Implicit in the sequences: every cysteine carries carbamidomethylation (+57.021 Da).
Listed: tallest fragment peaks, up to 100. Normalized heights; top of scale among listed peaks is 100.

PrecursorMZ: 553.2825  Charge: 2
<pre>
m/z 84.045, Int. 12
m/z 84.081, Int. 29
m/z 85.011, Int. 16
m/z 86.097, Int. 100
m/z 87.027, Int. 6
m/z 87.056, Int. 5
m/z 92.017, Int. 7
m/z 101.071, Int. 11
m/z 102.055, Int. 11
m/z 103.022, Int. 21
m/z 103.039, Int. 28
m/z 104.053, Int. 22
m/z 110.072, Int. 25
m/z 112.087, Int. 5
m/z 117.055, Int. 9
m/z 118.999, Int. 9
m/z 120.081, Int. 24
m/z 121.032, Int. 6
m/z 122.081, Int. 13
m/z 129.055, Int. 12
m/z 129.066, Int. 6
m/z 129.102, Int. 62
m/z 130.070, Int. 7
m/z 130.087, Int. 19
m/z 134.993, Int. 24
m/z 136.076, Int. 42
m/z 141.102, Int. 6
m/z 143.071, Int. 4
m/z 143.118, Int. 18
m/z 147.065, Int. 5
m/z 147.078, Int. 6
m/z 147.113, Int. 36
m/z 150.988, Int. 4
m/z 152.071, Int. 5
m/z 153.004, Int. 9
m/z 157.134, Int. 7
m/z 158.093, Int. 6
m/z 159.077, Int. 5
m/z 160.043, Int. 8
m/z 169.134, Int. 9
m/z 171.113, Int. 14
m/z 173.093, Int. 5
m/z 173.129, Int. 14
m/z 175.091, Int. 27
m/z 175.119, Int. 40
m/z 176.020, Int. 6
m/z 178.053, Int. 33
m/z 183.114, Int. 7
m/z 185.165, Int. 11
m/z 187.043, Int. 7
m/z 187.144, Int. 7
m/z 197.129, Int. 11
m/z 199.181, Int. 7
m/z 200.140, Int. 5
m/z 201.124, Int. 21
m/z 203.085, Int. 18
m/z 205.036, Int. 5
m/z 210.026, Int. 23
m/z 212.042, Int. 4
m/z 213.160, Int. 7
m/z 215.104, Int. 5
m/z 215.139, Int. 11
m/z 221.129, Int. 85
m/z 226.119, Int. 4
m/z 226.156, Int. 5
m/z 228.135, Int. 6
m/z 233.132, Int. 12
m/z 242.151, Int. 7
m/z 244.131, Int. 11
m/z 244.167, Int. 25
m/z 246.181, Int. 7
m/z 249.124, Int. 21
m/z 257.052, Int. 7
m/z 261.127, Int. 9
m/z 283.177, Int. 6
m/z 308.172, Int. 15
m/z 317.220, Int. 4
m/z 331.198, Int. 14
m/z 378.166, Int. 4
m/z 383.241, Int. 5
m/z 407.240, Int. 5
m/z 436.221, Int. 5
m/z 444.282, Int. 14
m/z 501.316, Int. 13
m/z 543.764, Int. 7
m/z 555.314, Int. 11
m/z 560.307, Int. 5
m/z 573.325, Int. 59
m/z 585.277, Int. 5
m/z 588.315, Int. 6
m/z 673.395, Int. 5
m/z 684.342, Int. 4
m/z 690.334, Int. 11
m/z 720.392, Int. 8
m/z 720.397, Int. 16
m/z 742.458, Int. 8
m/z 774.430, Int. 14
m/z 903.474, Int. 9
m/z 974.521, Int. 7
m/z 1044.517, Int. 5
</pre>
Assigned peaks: 84.045 = immonium E-H2O, 84.081 = immonium K-NH3, 86.097 = immonium L/I, 101.071 = immonium Q, 102.055 = immonium E, 104.053 = immonium M, 129.102 = y1-H2O+, 130.087 = y1-NH3+, 147.113 = y1+, 175.091 = a2+, 203.085 = b2+, 246.181 = y2+, 317.220 = y3+, 560.307 = y5+, 673.395 = y6+, 774.430 = y7+, 903.474 = y8+, 974.521 = y9+
Candidates:
1) MAETIQDAVK (0.99)
Elemental formula: C46H80N12O17S; Calculated monoisotopic mass: 1104.5485 Da; Error: +1.8 ppm; Share of listed intensity explained: 28%; Backbone bonds with an ion: 8 of 9; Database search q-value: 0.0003; Protein: U3 small nucleolar ribonucleoprotein protein IMP3 (IMP3, P32899)

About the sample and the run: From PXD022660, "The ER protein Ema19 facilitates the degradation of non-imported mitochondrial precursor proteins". Species listed for the study: Chlamydomonas reinhardtii and Saccharomyces cerevisiae. Conditions of this sample: material: cell lysate; medium: full medium with 2% glucose; extract: GFP-Trap co-immunoprecipitation, on-bead tryptic digest. The peptides come from proteins digested with trypsin. Analysis was carried out on Q Exactive HF. Where isotope peaks gave a fragment's charge, it was converted to its singly charged m/z.